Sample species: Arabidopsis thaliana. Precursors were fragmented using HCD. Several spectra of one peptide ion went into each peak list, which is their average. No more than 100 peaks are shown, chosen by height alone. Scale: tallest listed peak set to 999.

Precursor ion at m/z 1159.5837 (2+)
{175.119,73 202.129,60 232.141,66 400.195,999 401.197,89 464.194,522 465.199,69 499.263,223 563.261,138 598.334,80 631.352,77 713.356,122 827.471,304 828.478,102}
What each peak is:
- 400.195: b3-CH4SO
- 464.194: b3
- 827.471: y9
- 499.263: b4-CH4SO
- 563.261: b4
- 713.356: b6-CH4SO
- 828.478: y9 isotope
- 401.197: b3-CH4SO isotope
- 598.334: b5-CH4SO
- 631.352: y7
- 175.119: y1
- 465.199: b3 isotope
- 232.141: y2
- 202.129: b1
Top candidate: [iTRAQ4plex]-GM[Oxidation]DVVDM[Oxidation]GNPLSVPVGGATLGR
Probability correct: 0.90
Theoretical neutral mass: 2317.1528 Da; Bonds covered: 7 of 21; Stretches of unproven order: M2-D3, V5-V13, P14-V15, G16-L20